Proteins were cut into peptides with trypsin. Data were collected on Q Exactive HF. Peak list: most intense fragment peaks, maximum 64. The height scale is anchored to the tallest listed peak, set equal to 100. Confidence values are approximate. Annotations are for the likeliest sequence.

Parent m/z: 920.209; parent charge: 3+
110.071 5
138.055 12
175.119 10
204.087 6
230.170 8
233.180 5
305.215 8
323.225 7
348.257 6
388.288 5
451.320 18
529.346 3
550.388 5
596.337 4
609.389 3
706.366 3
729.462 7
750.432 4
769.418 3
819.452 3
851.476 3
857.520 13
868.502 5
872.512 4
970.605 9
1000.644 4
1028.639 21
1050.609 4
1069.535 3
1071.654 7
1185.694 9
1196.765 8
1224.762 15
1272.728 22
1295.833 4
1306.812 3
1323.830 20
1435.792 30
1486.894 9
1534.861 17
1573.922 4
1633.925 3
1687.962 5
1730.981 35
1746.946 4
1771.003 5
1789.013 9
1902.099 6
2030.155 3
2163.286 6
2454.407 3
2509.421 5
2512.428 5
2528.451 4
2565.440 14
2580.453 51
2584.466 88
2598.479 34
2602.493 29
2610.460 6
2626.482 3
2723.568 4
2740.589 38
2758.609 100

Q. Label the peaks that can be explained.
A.
* 175.119 = y1+
* 529.346 = y5+
* 729.462 = y7+
* 857.520 = y8+
* 970.605 = y9+
* 1071.654 = y10+
* 1185.694 = y11+
* 1272.728 = y12+
* 1435.792 = y13+
* 1534.861 = y14+
* 1633.925 = y15+
* 1730.981 = y16+
* 2163.286 = y17+
* 596.337 = b2+
* 1028.639 = b3+
* 1224.762 = b5+
* 1323.830 = b6+
* 1486.894 = b7+
* 1573.922 = b8+
* 1687.962 = b9+
* 1789.013 = b10+
* 1902.099 = b11+
* 2030.155 = b12+
* 1306.812 = b6-NH3+
* 1771.003 = b10-H2O+
* 1000.644 = a3+
* 1196.765 = a5+
* 1295.833 = a6+
* 2758.609 = precursor+
* 305.215 = cleaved tag

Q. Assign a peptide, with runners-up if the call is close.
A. (tmtpro)-QYK(tmtpro)PVVYSNTIQSLAAIVR (prob. 0.99)

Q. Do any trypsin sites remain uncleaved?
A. Missed cleavages: none.

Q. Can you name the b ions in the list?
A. b2, b3, b5, b6, b7, b8, b9, b10, b11 and b12.

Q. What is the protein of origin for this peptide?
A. Guanine nucleotide-binding protein G(o) subunit alpha (Gnao1, P59215), residues 68 to 86.

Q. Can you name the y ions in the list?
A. y1, y5, y7, y8, y9, y10, y11, y12, y13, y14, y15, y16 and y17.